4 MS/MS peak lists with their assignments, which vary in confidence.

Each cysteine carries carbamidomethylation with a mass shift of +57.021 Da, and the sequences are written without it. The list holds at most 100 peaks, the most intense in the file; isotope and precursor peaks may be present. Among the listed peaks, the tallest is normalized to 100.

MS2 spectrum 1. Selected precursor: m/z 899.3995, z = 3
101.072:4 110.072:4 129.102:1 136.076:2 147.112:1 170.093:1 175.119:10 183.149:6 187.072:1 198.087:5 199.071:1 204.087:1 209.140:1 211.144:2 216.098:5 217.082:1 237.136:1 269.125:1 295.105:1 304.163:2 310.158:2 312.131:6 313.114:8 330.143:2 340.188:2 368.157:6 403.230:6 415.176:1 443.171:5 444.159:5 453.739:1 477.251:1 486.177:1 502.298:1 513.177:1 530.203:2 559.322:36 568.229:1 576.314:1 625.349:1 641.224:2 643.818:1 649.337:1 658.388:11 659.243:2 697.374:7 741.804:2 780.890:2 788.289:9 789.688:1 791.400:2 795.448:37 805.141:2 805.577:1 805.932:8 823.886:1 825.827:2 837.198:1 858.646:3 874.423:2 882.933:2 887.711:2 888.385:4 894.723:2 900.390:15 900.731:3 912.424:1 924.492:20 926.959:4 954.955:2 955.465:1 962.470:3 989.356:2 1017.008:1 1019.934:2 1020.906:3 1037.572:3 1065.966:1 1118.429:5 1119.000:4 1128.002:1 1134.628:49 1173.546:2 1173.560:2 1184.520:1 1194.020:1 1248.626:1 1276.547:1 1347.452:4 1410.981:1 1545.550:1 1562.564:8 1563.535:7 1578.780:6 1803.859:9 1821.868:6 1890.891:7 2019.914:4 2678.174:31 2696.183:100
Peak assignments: -
Ranking: no reliable match
Precursor neutral mass: 2695.177 Da

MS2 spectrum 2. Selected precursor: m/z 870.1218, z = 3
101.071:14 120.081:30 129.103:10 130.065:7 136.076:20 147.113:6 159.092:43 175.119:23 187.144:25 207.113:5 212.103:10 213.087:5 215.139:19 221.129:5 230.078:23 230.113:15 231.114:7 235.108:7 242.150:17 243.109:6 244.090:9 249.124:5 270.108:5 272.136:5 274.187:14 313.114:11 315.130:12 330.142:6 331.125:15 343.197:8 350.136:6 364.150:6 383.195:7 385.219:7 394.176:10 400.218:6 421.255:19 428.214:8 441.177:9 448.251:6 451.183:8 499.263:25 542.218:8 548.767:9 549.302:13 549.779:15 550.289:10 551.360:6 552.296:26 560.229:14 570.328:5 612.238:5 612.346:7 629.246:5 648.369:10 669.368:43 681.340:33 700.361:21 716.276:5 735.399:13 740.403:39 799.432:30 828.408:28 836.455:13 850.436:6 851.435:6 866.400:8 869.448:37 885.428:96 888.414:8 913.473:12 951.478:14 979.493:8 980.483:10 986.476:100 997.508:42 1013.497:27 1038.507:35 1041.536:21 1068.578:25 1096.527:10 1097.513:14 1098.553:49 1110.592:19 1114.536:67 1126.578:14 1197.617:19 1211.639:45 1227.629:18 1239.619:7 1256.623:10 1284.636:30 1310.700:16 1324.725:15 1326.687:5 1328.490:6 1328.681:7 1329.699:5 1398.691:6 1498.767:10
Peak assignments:
y1 +R 175.119
y2 +D[Dehydrated] 272.136
y4 +NL 499.263
y5 +I 612.346
y6 +G 669.368
y7 +A 740.403
y9 +QE 997.508
y10 +L 1110.592
y11 +T 1211.639
y12 +I 1324.725
b3 +RVE 385.219
b6 +ESV 700.361
b7 +V 799.432
b7++ 400.218
b8 +N 913.473
b9 +Q 1041.536
b10 +G 1098.553
b10++ 549.779
b11 +W 1284.636
b13 +IT 1498.767
y8-H2O 851.435
y9-H2O 979.493
y9-NH3 980.483
b2-NH3++ 120.081
b4-NH3++ 249.124
internal AGI 242.150
internal TLQ 343.197
Q immonium 101.071
W immonium 159.092
Ranking:
* RVEESVVNQGWITLQEAGINLD[Dehydrated]R (prob. 0.90)
Formula: C113H182N34O37 | Error: +1.2 ppm | Protein: Bifunctional ligase/repressor BirA (birA, P06709) | Precursor neutral mass: 2607.344 Da | Residues whose order the peaks leave open: R1-E3, E4-V6, Q15-E16, N20-L21

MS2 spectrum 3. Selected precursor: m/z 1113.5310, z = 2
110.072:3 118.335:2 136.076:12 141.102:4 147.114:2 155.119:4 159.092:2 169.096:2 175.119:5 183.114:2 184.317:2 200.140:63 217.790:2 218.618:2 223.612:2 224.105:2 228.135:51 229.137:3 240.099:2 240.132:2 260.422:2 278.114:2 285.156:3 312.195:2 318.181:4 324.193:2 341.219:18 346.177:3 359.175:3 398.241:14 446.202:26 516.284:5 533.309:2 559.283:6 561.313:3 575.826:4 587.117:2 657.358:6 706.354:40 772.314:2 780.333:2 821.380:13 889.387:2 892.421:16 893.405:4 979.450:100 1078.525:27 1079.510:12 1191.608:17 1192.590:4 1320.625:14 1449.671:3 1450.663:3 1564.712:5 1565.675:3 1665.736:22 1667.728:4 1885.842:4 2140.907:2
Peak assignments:
y1 +R 175.119
y3 +D[Dehydrated]S 359.175
y4 +S 446.202
y5 +I 559.283
y6 +F 706.354
y7 +D 821.380
y8 +A 892.421
y9 +S 979.450
y10 +V 1078.525
y11 +L 1191.608
y12 +E 1320.625
y13 +E 1449.671
y14 +D 1564.712
y15 +T 1665.736
y17 +GY 1885.842
b2 +NI 228.135
b3 +L 341.219
b4 +G 398.241
b5 +Y 561.313
b3-NH3 324.193
b8-NH3 889.387
a2 200.140
a5 533.309
Y immonium 136.076
b2 isotope 229.137
y13 isotope 1450.663
Ranking:
* NILGYTDEELVSADFISD[Dehydrated]SR (prob. 0.65)
* NILGYTDEELVSADFISDS[Dehydrated]R (prob. 0.20)
* NILGYTDEELVSADFIS[Dehydrated]DSR (prob. 0.05)
The fragments leave the site open.
Protein: Glyceraldehyde-3-phosphate dehydrogenase, glycosomal (P22512) | Precursor neutral mass: 2225.047 Da

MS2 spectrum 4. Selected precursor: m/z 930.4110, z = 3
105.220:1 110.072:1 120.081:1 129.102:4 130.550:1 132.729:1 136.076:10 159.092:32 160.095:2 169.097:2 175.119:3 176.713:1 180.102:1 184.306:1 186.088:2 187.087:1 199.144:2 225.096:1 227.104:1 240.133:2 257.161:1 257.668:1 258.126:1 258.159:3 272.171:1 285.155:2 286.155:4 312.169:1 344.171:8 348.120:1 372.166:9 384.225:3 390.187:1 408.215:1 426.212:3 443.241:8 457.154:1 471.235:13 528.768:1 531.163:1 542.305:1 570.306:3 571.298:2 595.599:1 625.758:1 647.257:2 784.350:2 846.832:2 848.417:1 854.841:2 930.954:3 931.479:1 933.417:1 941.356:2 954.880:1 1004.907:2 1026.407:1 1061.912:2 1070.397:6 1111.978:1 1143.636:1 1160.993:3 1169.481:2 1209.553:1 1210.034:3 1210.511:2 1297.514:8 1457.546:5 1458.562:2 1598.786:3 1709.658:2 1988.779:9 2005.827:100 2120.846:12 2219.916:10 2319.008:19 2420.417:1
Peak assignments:
y1 +R 175.119
y6 647.257
y8 +MY 941.356
y9 +E 1070.397
y10 +V 1169.481
y12 +GA 1297.514
y13 +C 1457.546
y15++ +NH 854.841
y17++ +SI 954.880
y18 +P 2005.827
y19 +D 2120.846
y20 +V 2219.916
y21 +V 2319.008
y22++ +V 1209.553
b3 +GGA 186.088
b4 +W 372.166
b5 +V 471.235
b6 +V 570.306
y18-NH3 1988.779
a4 344.171
a5 443.241
a6 542.305
internal VV 199.144
internal AW 258.126
internal WV-CO 258.159
internal WV 286.155
H immonium 110.072
Y immonium 136.076
W immonium 159.092
W immonium isotope 160.095
y13 isotope 1458.562
Ranking:
* GGAWVVVDPSINHCGAVEMYCD[Dehydrated]GSAR (prob. 0.65)
* GGAWVVVDPSINHCGAVEMYCDGS[Dehydrated]AR (prob. 0.20)
The fragments leave the site open.
Protein: Acetyl-CoA carboxylase, putative (Tb08.10K10.720, Q57YR7) | Precursor neutral mass: 2788.211 Da

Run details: The sample derives from Trypanosoma brucei. Enzyme used for proteolysis: trypsin. Instrument = Q Exactive. Charge deconvolution was applied to those fragments whose charge was readable.